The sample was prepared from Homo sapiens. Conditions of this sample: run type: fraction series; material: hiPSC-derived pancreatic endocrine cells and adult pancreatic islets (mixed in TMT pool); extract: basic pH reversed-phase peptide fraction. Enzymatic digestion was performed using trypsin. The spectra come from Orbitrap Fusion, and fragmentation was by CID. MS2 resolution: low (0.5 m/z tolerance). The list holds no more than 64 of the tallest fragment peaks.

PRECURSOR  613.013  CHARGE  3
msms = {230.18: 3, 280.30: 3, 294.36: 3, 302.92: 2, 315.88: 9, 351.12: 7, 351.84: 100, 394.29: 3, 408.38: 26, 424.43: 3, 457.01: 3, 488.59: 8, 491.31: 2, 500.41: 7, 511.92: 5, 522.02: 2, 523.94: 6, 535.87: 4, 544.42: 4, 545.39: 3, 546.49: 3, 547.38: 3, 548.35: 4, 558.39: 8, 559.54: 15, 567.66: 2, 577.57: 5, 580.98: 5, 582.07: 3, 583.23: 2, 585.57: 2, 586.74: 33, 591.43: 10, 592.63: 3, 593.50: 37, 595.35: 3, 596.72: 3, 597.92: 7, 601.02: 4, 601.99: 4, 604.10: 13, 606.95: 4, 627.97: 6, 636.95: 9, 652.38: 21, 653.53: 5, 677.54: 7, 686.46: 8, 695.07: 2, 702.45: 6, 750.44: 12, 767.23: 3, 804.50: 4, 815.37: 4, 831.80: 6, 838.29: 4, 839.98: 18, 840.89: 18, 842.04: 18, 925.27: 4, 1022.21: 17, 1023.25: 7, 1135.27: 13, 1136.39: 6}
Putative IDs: {"(+229.16)-K(+229.16)DLPSADSVQYR": 0.99}
Explained intensity: 52%
Backbone bonds with an ion: 9 of 11
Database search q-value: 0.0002
Assignments: b2^2 at 351.84; b3^2 at 408.38; b6^2 at 535.87; y10-NH3^2 or y10-H2O^2 at 559.54; b7^2 at 593.50; b8^2 at 636.95; y5 at 652.38; y5 isotope at 653.53; b2 at 702.45; b10^2 at 750.44; y6 at 767.23; b3 at 815.37; b11^2 at 831.80; y7 at 838.29; y8 at 925.27; y9 at 1022.21; y9 isotope at 1023.25; y10 at 1135.27; y10 isotope at 1136.39